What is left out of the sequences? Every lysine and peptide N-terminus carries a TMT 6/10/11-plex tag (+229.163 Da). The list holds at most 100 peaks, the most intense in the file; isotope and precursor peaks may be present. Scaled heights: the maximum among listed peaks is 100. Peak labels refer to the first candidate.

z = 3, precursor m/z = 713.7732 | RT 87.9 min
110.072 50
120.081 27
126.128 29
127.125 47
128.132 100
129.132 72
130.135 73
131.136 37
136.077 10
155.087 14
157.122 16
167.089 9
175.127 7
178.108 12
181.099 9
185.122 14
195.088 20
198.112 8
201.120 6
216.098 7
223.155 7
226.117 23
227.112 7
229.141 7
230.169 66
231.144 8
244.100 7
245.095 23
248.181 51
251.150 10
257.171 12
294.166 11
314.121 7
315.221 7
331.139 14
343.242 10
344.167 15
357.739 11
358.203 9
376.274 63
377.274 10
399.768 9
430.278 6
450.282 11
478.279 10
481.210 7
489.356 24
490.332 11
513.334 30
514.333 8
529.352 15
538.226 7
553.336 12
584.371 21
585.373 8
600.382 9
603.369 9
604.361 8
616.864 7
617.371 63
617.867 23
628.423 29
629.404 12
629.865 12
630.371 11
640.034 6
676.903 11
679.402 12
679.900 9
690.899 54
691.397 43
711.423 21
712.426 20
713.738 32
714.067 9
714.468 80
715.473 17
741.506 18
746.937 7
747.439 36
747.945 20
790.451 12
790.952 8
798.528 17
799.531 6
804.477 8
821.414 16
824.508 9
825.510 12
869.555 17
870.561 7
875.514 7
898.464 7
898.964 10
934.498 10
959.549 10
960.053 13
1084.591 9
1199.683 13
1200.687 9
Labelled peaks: 376.274 is y1 +K | 489.356 is y2 +L | 357.739 is y4^2 +PQ | 529.352 is b3 +VTV | 628.423 is b4 +V | 741.506 is b5 +L | 798.528 is b6 +G | 1199.683 is b10 | 690.899 is y11-H2O^2 | 216.098 is int(GAS) | 230.169 is tag ion | 126.128 is reporter ion | 127.125 is reporter ion | 128.132 is reporter ion | 129.132 is reporter ion | 130.135 is reporter ion | 131.136 is reporter ion | 377.274 is y1 iso1 | 799.531 is b6 iso1 | 1200.687 is b10 iso1
Top candidate: VTVVLGASQDIIPQLK
Conf.: 0.99
PTMs: only the fixed ones; Formula: C92[13C]8H173N21[15N]2O27; Calculated monoisotopic mass: 2138.3080 Da; Bond coverage: 8 of 15; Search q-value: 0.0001; Order taken from the database: V1-V3, A7-D10, P13-Q14
Probable co-eluting peptide: KIEFEQFLPM(ox)LQAISNNK, 4+, precursor 714.15. Ions: 604.361 is y3 | 691.397 is y4 | 804.477 is y5 | 875.514 is y6

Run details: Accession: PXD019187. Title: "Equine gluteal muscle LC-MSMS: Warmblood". This one is from Equus caballus. Conditions of this sample: strain: Warmblood; material: gluteus medius muscle; mixed groups: myofibrillar myopathy and control horses in one TMT10 set; extract: RIPA buffer protein extract, tryptic peptides. Protease: trypsin. MS used: Q Exactive HF.